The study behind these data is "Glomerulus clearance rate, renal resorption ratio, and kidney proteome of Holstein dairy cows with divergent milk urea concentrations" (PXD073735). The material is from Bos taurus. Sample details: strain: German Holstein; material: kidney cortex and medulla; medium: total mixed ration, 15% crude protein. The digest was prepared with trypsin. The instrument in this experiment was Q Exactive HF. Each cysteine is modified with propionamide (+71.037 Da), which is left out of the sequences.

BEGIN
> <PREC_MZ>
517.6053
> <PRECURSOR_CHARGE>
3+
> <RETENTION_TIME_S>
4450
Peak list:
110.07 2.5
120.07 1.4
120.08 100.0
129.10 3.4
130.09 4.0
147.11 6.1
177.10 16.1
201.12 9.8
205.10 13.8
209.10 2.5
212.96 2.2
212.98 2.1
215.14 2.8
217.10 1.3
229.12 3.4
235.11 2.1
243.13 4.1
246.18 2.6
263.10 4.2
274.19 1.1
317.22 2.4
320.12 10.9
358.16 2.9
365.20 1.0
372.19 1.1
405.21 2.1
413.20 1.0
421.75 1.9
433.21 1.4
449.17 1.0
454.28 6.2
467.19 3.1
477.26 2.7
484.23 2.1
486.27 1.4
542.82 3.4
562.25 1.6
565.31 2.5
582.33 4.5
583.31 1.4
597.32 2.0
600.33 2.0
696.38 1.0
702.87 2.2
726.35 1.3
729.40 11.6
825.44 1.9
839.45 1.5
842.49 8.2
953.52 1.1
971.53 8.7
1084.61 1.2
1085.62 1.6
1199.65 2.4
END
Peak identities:
147.11  y1
246.18  y2
317.22  y3
454.28  y4
582.33  y5
729.40  y6
365.20  y6^2
842.49  y7
421.75  y7^2
971.53  y8
486.27  y8^2
1084.61  y9
542.82  y9^2
1199.65  y10
600.33  y10^2
205.10  b2
467.19  b4
129.10  y1-H2O
130.09  y1-NH3
565.31  y5-NH3
953.52  y8-H2O
477.26  y8-H2O^2
177.10  a2
201.12  internal DI-CO
209.10  internal HA
215.14  internal IE-CO
229.12  internal DI
235.11  internal FD-CO
243.13  internal IE
263.10  internal FD
320.12  internal GFD
358.16  internal DIE
413.20  internal FQH
433.21  internal GFDI
484.23  internal FQHA
110.07  immonium H
120.08  immonium F
Possible sequences:
1. FGFDIELFQHAVK	0.99
Precursor error: +0.7 ppm
Observed mass: 1549.794 Da